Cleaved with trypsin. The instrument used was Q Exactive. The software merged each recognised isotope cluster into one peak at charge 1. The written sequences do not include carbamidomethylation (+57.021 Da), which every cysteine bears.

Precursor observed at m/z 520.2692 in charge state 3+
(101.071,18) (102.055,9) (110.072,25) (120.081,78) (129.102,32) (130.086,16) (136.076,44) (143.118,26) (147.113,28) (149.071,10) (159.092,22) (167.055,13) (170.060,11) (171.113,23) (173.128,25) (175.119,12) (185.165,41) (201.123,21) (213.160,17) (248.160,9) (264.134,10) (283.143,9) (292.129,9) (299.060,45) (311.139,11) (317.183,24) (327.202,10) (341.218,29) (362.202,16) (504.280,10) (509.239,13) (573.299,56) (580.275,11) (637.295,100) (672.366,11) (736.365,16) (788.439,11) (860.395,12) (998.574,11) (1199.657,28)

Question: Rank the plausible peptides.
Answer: VIQYFATVGAM[Oxidation]SGAK
Conf.: 99%
Competing matches: -

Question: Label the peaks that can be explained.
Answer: immonium Q = 101.071; immonium F = 120.081; y1-H2O = 129.102; y1-NH3 = 130.086; immonium Y = 136.076; y1 = 147.113; a2 = 185.165; y2-NH3 = 201.123; b2 = 213.160; int. QY-CO = 264.134; int. YF-CO = 283.143; int. QY = 292.129; int. YF = 311.139; b3 = 341.218; y4 = 362.202; b4 = 504.280; y5 = 509.239; y7-CH4SO = 573.299; y6 = 580.275; y7 = 637.295; y8-CH4SO = 672.366; y8 = 736.365

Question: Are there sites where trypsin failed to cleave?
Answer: None present.

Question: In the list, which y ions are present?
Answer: y1, y4, y5, y6, y7 and y8.

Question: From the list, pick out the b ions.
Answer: b2, b3 and b4.